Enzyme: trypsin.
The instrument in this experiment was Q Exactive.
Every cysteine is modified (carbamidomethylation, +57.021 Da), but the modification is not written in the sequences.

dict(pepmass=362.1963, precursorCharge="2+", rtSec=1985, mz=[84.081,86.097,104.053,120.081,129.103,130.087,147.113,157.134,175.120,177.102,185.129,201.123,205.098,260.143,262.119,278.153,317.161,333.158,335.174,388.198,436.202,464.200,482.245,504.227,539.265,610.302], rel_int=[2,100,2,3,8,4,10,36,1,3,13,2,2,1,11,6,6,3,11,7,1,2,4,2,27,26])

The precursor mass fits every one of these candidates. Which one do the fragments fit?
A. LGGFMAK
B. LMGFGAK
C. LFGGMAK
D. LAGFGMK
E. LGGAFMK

D. b and y ions matched to peaks: 2 for A, 2 for B, 2 for C, 7 for D and 3 for E.

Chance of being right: 99%
Ions assigned: {"84.08": "immonium K-NH3", "86.10": "immonium L/I", "104.05": "immonium M", "120.08": "immonium F", "129.10": "y1-H2O", "130.09": "y1-NH3", "147.11": "y1", "157.13": "a2", "177.10": "int. GF-CO", "185.13": "b2", "205.10": "int. GF", "260.14": "y2-H2O", "262.12": "int. GFG", "278.15": "y2", "333.16": "int. AGFG", "335.17": "y3", "482.25": "y4", "539.27": "y5", "610.30": "y6"}